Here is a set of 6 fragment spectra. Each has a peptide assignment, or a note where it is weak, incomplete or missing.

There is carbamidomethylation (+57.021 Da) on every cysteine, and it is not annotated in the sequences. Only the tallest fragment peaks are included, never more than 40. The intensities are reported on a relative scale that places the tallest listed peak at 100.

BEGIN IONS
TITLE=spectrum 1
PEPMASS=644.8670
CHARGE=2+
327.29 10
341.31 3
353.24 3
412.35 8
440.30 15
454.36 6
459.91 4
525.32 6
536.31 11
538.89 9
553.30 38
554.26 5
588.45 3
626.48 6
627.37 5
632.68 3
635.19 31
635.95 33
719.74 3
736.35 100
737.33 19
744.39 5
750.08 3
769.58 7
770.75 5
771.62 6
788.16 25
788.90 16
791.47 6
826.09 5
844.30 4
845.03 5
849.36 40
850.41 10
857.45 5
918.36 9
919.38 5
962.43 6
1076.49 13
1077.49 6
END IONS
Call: LVNILPFESTR
Match confidence: 0.99
Other candidates: none
Modifications: none
Peak identities: 736.35 is y6; 849.36 is y7; 553.30 is b5; 635.95 is prec-H2O²⁺; 737.33 is y6 13C; 440.30 is b4; 1076.49 is y9; 536.31 is b5-NH3; 327.29 is b3; 850.41 is y7 13C; 538.89 is y9²⁺; 412.35 is a4; 525.32 is a5; 962.43 is y8; 1077.49 is y9 13C; 554.26 is b5 13C; 588.45 is y10²⁺

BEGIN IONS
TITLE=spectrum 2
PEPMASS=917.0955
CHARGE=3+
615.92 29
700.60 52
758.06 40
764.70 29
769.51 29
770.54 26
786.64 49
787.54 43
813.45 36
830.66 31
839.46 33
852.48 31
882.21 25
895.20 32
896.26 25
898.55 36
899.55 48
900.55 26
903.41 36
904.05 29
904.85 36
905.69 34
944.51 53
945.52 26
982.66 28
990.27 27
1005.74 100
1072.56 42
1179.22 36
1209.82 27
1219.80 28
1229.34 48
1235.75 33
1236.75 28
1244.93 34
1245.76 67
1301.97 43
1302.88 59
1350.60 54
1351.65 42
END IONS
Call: FLACNTHLGATNVDYQMEQYVFK
Match confidence: 0.90
Other candidates: none
Modifications: only the fixed ones
Peak identities: 1350.60 is y10; 944.51 is y7; 700.60 is b13²⁺; 1301.97 is y22²⁺ or b22²⁺; 1072.56 is y8; 1351.65 is y10 13C; 758.06 is b14²⁺; 813.45 is y6; 1179.22 is b20²⁺; 903.41 is b16²⁺; 1244.93 is y21²⁺; 1235.75 is y9; 839.46 is b15²⁺; 830.66 is y21³⁺ or b15-H2O²⁺; 1219.80 is b21-H2O²⁺; 1236.75 is y9 13C; 1209.82 is y20²⁺; 945.52 is y7 13C

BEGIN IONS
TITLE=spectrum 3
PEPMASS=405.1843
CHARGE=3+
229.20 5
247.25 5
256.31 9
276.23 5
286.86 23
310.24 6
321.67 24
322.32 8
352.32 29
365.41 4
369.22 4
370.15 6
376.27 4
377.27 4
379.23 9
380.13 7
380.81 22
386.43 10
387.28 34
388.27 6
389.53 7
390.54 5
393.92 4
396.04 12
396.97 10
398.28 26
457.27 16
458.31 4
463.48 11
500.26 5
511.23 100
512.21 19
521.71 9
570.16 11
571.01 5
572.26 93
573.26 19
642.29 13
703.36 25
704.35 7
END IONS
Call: HEMLMDFYK
Match confidence: 0.99
Other candidates: none
Modifications: none
Peak identities: 511.23 is b4; 572.26 is y4; 352.32 is y5²⁺; 398.28 is b3; 703.36 is y5; 321.67 is b5²⁺; 286.86 is y4²⁺; 512.21 is b4 13C; 573.26 is y4 13C; 457.27 is y3; 642.29 is b5; 379.23 is b6²⁺; 256.31 is b4²⁺; 704.35 is y5 13C; 310.24 is y2; 229.20 is y3²⁺; 458.31 is y3 13C

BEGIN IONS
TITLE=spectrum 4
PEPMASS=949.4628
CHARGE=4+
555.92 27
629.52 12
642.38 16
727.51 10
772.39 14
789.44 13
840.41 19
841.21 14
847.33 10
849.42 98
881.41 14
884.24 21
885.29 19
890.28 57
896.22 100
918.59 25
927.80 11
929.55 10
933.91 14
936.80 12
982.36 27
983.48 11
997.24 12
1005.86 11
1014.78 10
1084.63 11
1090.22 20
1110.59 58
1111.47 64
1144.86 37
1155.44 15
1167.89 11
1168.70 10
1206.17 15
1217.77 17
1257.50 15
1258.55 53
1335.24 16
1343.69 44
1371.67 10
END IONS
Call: QMPVHYGSQDLHFVTISSPLATQM[+15.9949]PQASGAAYAFK
Match confidence: 0.70
Other candidates: QM[+15.9949]PVHYGSQDLHFVTISSPLATQMPQASGAAYAFK, probability 0.20
Localization is not certain.
Peak identities under the best match: 1110.59 is y11; 555.92 is y11²⁺; 884.24 is y17²⁺; 1155.44 is b21²⁺; 1257.50 is y12; 629.52 is y12²⁺; 927.80 is y18²⁺ or b16²⁺; 1014.78 is b18²⁺; 727.51 is y7

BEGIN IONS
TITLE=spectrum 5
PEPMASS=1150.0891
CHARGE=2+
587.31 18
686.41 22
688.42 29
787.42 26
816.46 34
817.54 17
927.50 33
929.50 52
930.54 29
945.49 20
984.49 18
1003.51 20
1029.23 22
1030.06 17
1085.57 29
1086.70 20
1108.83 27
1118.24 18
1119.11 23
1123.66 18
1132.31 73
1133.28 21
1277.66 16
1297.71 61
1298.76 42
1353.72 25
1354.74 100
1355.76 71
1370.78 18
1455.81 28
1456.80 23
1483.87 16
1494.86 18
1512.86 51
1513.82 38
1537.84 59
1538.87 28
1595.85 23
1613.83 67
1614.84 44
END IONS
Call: GVDLAMVTGTGPNGVIQADDVLR via the M+1 peak
Match confidence: 0.90
Other candidates: none
Modifications: none
Peak identities: 929.50 is y8; 816.46 is y7; 927.50 is b10-H2O; 688.42 is y6; 930.54 is y8 13C; 1085.57 is y10; 787.42 is b8; 1353.72 is y13; 1595.85 is y16-NH3; 686.41 is b7; 945.49 is b10; 1086.70 is y10 13C; 984.49 is b11-H2O; 587.31 is b6; 1494.86 is y15-NH3; 817.54 is y7 13C

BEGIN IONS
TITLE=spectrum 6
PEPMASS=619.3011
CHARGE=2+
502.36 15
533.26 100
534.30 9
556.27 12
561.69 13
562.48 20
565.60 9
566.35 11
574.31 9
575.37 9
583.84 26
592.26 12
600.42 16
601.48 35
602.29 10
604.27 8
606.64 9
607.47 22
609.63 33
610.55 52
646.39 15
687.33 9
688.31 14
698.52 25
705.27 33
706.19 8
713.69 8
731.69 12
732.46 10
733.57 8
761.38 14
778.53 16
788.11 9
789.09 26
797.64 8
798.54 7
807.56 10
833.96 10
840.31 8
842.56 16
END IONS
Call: FSNQDIPNFR
Match confidence: 0.90
Other candidates: none
Modifications: none
Peak identities: 533.26 is y4; 610.55 is prec-H2O²⁺; 705.27 is b6; 646.39 is y5; 502.36 is y8²⁺; 761.38 is y6; 688.31 is b6-NH3; 592.26 is b5; 534.30 is y4 13C; 687.33 is b6-H2O; 706.19 is b6 13C

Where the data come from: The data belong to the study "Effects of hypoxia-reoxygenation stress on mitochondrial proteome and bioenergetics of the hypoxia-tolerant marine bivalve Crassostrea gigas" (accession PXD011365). Species of origin: Magallana gigas. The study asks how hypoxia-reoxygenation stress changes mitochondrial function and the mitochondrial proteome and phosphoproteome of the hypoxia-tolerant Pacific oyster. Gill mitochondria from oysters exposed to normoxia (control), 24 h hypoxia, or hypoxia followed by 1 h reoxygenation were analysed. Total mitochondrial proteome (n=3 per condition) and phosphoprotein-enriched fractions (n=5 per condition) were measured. Cleavage enzyme: trypsin. Fragment m/z values are accurate only to about 0.5.